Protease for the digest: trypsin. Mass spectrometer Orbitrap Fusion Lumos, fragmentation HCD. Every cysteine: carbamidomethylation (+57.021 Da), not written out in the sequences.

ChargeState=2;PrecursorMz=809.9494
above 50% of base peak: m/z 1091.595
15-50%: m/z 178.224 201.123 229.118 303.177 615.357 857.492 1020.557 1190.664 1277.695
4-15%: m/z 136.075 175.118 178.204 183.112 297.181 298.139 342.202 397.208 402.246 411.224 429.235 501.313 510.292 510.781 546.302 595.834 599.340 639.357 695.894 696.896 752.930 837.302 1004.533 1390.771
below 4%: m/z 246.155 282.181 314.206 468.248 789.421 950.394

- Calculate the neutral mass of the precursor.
  1617.884 Da, the result of (m/z minus 1.00728) times 2.

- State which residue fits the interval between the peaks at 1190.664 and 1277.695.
  With a residue mass of 87.032, serine (S) matches the gap of 87.031.

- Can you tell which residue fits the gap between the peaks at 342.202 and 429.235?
  With a residue mass of 87.032, serine (S) matches the gap of 87.033.

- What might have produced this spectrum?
  N(deam)LLSVAYKNVVGGQR
Certainty: good, 90%

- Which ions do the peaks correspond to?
  y1 at 175.118; y2 at 303.177; y6 at 615.357; y8 at 857.492; y9 at 1020.557; y9(2+) at 510.781; y10 at 1091.595; y10(2+) at 546.302; y11 at 1190.664; y11(2+) at 595.834; y12 at 1277.695; y12(2+) at 639.357; y13 at 1390.771; y13(2+) at 695.894; b2 at 229.118; b3 at 342.202; b4 at 429.235; b6 at 599.340; b9 at 1004.533; b4-18 at 411.224; b5-18 at 510.292; a2 at 201.123; a3 at 314.206; immonium Y at 136.075

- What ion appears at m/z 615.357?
  The signal at m/z 615.357 is annotated y6: the last 6 residues (VVGGQR), charge 1+.

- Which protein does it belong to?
  14-3-3 protein sigma (SFN, P31947), residues 42 to 56.

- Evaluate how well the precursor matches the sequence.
  The calculated m/z comes out at 809.9492, for an error of +0.2 ppm.